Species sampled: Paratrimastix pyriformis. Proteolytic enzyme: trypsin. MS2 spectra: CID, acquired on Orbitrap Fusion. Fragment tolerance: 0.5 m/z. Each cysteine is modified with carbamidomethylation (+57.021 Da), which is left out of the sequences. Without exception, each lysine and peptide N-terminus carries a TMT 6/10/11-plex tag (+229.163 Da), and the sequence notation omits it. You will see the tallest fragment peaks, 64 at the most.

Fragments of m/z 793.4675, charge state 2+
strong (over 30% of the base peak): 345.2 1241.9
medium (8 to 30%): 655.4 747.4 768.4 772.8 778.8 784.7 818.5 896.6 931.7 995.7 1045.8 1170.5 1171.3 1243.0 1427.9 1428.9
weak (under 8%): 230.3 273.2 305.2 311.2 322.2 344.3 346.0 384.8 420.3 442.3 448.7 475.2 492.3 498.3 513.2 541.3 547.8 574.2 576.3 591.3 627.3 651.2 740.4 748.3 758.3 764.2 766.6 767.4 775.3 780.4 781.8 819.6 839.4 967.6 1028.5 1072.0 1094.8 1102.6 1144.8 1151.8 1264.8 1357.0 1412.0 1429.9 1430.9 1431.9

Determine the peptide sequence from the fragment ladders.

Precursor at m/z 793.4675 and 2+, hence neutral mass 1584.920 Da.

The y series goes from the C-terminus, and its starting value is water plus a proton (19.018):
y2 322.2: +303.2 = a gap (could be F + R, or M(+15.99) + R, in either order)
y4 492.3: +170.1 = a gap (could be A + V, or G + L/I, in either order)
y5 591.3: +99.0 = V
y? 747.4: +156.1 = a gap (could be R, or G + V, in either order)
y? 818.5: +71.1 = A
y? 931.7: +113.2 = L/I
y? 1045.8: +114.1 = N
y? 1144.8: +99.0 = V
y? 1241.9: +97.1 = P
MH+ minus the last y ion: 344.0 = D with the terminal +229.16

Starting from a proton (1.007), the b series reads from the N-terminus:
b1 345.2: +344.2 = D with the terminal +229.16
b2 442.3: +97.1 = P
b3 541.3: +99.0 = V
b4 655.4: +114.1 = N
b5 768.4: +113.0 = L/I
b6 839.4: +71.0 = A
b7 896.6: +57.2 = G
b8 995.7: +99.1 = V
b9 1094.8: +99.1 = V
b10 1151.8: +57.0 = G
b11 1264.8: +113.0 = L/I
b12 1412.0: +147.2 = F
Gap between the last b ion and the whole peptide (MH+, less water): 155.9 = R

DPVNIAGVVGIFR, calculated mass 1584.919 Da, is the peptide that was matched. Telling L from I takes more than these masses.

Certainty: 99%
Labelled peaks: 305.2 y2-NH3; 322.2 y2; 345.2 b1; 346.0 y6(2+); 442.3 b2; 475.2 y4-NH3; 492.3 y4; 541.3 b3; 591.3 y5; 655.4 b4; 740.4 a5; 747.4 y7; 748.3 y7 isotope; 768.4 b5; 784.7 precursor-H2O(2+); 818.5 y8; 819.6 y8 isotope; 839.4 b6; 896.6 b7; 931.7 y9; 995.7 b8; 1045.8 y10; 1094.8 b9; 1144.8 y11; 1151.8 b10; 1241.9 y12; 1243.0 y12 isotope; 1264.8 b11; 1412.0 b12